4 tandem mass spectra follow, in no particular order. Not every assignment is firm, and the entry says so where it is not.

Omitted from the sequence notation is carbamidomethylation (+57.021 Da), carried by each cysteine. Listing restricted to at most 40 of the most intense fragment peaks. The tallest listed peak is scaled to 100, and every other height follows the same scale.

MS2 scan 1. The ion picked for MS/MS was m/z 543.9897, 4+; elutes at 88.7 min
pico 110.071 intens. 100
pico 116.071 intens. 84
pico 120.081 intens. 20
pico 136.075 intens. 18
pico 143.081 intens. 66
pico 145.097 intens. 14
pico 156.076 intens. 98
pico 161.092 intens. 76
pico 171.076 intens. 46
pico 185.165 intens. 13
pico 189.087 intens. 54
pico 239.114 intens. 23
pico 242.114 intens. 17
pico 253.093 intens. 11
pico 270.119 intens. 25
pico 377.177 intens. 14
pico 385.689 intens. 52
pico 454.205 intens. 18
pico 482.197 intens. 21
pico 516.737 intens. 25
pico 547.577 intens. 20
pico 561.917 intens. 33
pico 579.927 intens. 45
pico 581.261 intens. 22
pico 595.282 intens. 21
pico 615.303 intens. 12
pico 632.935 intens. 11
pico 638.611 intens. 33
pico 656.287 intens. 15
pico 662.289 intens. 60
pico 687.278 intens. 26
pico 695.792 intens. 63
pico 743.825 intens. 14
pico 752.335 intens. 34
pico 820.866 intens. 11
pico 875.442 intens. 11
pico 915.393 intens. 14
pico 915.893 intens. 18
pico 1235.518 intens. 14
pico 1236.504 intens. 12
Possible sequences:
1. STAGDTHLGGEDFDNRMVNH - 99%
Elemental formula: C88H133N29O34S | Protein match: Heat shock cognate 71 kDa protein (HSPA8, P11142) | Taxon: Homo sapiens
Annotation:
pico 110.071 intens. 100 immonium H
pico 116.071 intens. 84 ?
pico 120.081 intens. 20 immonium F
pico 136.075 intens. 18 ?
pico 143.081 intens. 66 ?
pico 145.097 intens. 14 ?
pico 156.076 intens. 98 y1
pico 161.092 intens. 76 a2
pico 171.076 intens. 46 b2-H2O
pico 185.165 intens. 13 ?
pico 189.087 intens. 54 b2
pico 239.114 intens. 23 internal TH
pico 242.114 intens. 17 b3-H2O
pico 253.093 intens. 11 y2-NH3
pico 270.119 intens. 25 y2
pico 377.177 intens. 14 y6-NH3 2+
pico 385.689 intens. 52 y6 2+
pico 454.205 intens. 18 ?
pico 482.197 intens. 21 ?
pico 516.737 intens. 25 y8 2+
pico 547.577 intens. 20 y14 3+
pico 561.917 intens. 33 ?
pico 579.927 intens. 45 ?
pico 581.261 intens. 22 y15 3+
pico 595.282 intens. 21 ?
pico 615.303 intens. 12 ?
pico 632.935 intens. 11 ?
pico 638.611 intens. 33 y17 3+
pico 656.287 intens. 15 ?
pico 662.289 intens. 60 y18 3+
pico 687.278 intens. 26 y12-NH3 2+
pico 695.792 intens. 63 y12 2+
pico 743.825 intens. 14 y13-NH3 2+
pico 752.335 intens. 34 y13 2+
pico 820.866 intens. 11 y14 2+
pico 875.442 intens. 11 ?
pico 915.393 intens. 14 ?
pico 915.893 intens. 18 ?
pico 1235.518 intens. 14 ?
pico 1236.504 intens. 12 ?

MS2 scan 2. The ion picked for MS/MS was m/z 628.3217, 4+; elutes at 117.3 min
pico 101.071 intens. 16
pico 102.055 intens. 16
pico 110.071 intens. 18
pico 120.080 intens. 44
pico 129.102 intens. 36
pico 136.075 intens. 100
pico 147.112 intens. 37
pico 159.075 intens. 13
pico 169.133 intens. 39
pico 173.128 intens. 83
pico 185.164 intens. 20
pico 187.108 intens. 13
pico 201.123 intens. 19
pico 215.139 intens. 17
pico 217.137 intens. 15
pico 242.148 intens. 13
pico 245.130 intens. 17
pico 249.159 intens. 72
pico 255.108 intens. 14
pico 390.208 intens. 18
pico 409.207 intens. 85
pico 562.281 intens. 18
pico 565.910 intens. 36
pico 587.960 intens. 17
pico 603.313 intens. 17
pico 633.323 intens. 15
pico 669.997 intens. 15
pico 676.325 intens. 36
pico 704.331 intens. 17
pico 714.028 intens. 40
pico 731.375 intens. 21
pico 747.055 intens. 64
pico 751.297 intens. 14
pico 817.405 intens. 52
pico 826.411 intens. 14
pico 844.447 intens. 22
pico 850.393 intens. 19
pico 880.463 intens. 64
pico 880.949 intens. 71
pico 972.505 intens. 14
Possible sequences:
1. NGTVIEHPEYGEVIQLQGDQRK - 90%
Elemental formula: C108H172N32O37
Annotation:
pico 101.071 intens. 16 immonium Q
pico 102.055 intens. 16 immonium E
pico 110.071 intens. 18 immonium H
pico 120.080 intens. 44 ?
pico 129.102 intens. 36 y1-H2O
pico 136.075 intens. 100 immonium Y
pico 147.112 intens. 37 y1
pico 159.075 intens. 13 ?
pico 169.133 intens. 39 ?
pico 173.128 intens. 83 ?
pico 185.164 intens. 20 ?
pico 187.108 intens. 13 ?
pico 201.123 intens. 19 ?
pico 215.139 intens. 17 ?
pico 217.137 intens. 15 ?
pico 242.148 intens. 13 ?
pico 245.130 intens. 17 ?
pico 249.159 intens. 72 ?
pico 255.108 intens. 14 b3-H2O
pico 390.208 intens. 18 ?
pico 409.207 intens. 85 ?
pico 562.281 intens. 18 ?
pico 565.910 intens. 36 ?
pico 587.960 intens. 17 ?
pico 603.313 intens. 17 y5
pico 633.323 intens. 15 ?
pico 669.997 intens. 15 ?
pico 676.325 intens. 36 ?
pico 704.331 intens. 17 b13-H2O 2+
pico 714.028 intens. 40 ?
pico 731.375 intens. 21 y6
pico 747.055 intens. 64 ?
pico 751.297 intens. 14 ?
pico 817.405 intens. 52 ?
pico 826.411 intens. 14 ?
pico 844.447 intens. 22 y7
pico 850.393 intens. 19 ?
pico 880.463 intens. 64 y15 2+
pico 880.949 intens. 71 ?
pico 972.505 intens. 14 y8

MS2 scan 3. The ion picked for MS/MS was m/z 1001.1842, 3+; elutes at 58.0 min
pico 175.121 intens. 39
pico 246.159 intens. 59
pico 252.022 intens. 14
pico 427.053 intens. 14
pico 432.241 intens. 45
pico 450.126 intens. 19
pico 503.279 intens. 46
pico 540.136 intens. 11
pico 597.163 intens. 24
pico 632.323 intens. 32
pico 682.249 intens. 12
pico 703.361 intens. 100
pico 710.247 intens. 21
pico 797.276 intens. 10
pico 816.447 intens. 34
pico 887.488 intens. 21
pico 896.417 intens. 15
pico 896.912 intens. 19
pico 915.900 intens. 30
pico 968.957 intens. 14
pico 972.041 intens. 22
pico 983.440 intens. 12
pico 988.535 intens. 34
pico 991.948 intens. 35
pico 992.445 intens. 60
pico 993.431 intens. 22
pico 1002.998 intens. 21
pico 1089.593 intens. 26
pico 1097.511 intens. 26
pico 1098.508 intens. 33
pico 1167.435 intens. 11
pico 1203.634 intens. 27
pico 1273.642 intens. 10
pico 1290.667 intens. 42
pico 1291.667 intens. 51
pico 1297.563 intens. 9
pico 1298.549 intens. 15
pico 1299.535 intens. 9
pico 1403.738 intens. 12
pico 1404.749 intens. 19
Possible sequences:
1. VPGGDLAKVQRAVCM(ox)LSNTTAIAEAWAR - 90%
Elemental formula: C128H213N39O40S2
Annotation:
pico 175.121 intens. 39 y1
pico 246.159 intens. 59 y2
pico 252.022 intens. 14 ?
pico 427.053 intens. 14 ?
pico 432.241 intens. 45 y3
pico 450.126 intens. 19 ?
pico 503.279 intens. 46 y4
pico 540.136 intens. 11 ?
pico 597.163 intens. 24 ?
pico 632.323 intens. 32 y5
pico 682.249 intens. 12 ?
pico 703.361 intens. 100 y6
pico 710.247 intens. 21 ?
pico 797.276 intens. 10 ?
pico 816.447 intens. 34 y7
pico 887.488 intens. 21 y8
pico 896.417 intens. 15 ?
pico 896.912 intens. 19 ?
pico 915.900 intens. 30 ?
pico 968.957 intens. 14 ?
pico 972.041 intens. 22 ?
pico 983.440 intens. 12 ?
pico 988.535 intens. 34 y9
pico 991.948 intens. 35 ?
pico 992.445 intens. 60 ?
pico 993.431 intens. 22 ?
pico 1002.998 intens. 21 ?
pico 1089.593 intens. 26 y10
pico 1097.511 intens. 26 ?
pico 1098.508 intens. 33 ?
pico 1167.435 intens. 11 ?
pico 1203.634 intens. 27 y11
pico 1273.642 intens. 10 y12-NH3
pico 1290.667 intens. 42 y12
pico 1291.667 intens. 51 y12 M+1
pico 1297.563 intens. 9 ?
pico 1298.549 intens. 15 ?
pico 1299.535 intens. 9 ?
pico 1403.738 intens. 12 y13
pico 1404.749 intens. 19 y13 M+1

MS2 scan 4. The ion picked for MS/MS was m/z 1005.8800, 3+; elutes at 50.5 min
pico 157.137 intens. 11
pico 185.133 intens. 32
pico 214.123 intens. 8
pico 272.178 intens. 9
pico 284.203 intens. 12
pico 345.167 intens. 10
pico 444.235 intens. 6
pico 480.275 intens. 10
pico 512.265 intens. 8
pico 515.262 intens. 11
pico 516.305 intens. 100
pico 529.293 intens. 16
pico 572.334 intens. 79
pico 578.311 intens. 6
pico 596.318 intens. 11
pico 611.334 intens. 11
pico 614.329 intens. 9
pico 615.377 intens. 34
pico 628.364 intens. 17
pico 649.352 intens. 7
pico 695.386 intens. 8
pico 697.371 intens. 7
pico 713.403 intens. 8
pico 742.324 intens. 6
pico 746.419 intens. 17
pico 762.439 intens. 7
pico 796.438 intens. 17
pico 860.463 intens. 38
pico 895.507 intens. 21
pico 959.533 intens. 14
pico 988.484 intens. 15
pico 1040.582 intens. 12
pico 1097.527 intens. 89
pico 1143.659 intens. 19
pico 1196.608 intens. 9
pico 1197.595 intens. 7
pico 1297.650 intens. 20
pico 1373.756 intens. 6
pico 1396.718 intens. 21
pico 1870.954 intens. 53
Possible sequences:
1. TTCLRFPGQLNADLRKLAVNMVPFPR selected as M+1 - 50%
Annotation:
pico 157.137 intens. 11 ?
pico 185.133 intens. 32 ?
pico 214.123 intens. 8 ?
pico 272.178 intens. 9 ?
pico 284.203 intens. 12 ?
pico 345.167 intens. 10 ?
pico 444.235 intens. 6 ?
pico 480.275 intens. 10 ?
pico 512.265 intens. 8 ?
pico 515.262 intens. 11 ?
pico 516.305 intens. 100 ?
pico 529.293 intens. 16 ?
pico 572.334 intens. 79 ?
pico 578.311 intens. 6 ?
pico 596.318 intens. 11 ?
pico 611.334 intens. 11 ?
pico 614.329 intens. 9 ?
pico 615.377 intens. 34 ?
pico 628.364 intens. 17 ?
pico 649.352 intens. 7 ?
pico 695.386 intens. 8 ?
pico 697.371 intens. 7 ?
pico 713.403 intens. 8 ?
pico 742.324 intens. 6 ?
pico 746.419 intens. 17 ?
pico 762.439 intens. 7 y13-NH3 2+
pico 796.438 intens. 17 ?
pico 860.463 intens. 38 ?
pico 895.507 intens. 21 ?
pico 959.533 intens. 14 ?
pico 988.484 intens. 15 ?
pico 1040.582 intens. 12 ?
pico 1097.527 intens. 89 ?
pico 1143.659 intens. 19 ?
pico 1196.608 intens. 9 ?
pico 1197.595 intens. 7 ?
pico 1297.650 intens. 20 ?
pico 1373.756 intens. 6 ?
pico 1396.718 intens. 21 ?
pico 1870.954 intens. 53 ?

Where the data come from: The biological material was derived from Homo sapiens. The spectra were recorded with HCD fragmentation.